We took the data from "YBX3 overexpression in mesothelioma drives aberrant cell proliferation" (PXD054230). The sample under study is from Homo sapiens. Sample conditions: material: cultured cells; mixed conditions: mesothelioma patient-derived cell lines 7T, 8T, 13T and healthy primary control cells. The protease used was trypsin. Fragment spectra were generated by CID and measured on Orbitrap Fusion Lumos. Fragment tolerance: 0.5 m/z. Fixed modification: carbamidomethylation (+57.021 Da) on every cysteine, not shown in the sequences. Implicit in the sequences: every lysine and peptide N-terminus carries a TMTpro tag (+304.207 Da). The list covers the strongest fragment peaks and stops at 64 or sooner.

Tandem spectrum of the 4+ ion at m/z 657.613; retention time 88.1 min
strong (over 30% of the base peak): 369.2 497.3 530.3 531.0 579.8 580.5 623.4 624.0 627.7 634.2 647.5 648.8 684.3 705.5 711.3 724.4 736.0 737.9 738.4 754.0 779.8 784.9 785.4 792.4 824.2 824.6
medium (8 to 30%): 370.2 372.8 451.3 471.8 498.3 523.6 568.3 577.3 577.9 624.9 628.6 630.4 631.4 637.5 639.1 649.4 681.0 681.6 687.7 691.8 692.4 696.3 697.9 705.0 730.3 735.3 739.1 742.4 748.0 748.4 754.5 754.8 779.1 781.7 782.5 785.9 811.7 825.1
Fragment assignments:
369.2	y3
370.2	y3 iso1
497.3	y5
498.3	y5 iso1
568.3	y6
577.3	y12^2+
627.7	y13^2+
691.8	y14^2+
696.3	y7
735.3	y15^2+
737.9	b12^2+
784.9	y16^2+
Putative peptide: LAAAISEVVSQTPASTTQAGAPPR [fairly confident]
Mods: only the fixed ones
Formula: C107[13C]7H192N30[15N]2O38
Calculated monoisotopic mass: 2626.4251 Da
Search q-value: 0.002
Source protein: Calpastatin (CAST, P20810)
Residues the ladder does not order: L1-V8, P13-T17, G20-A21, P22-R24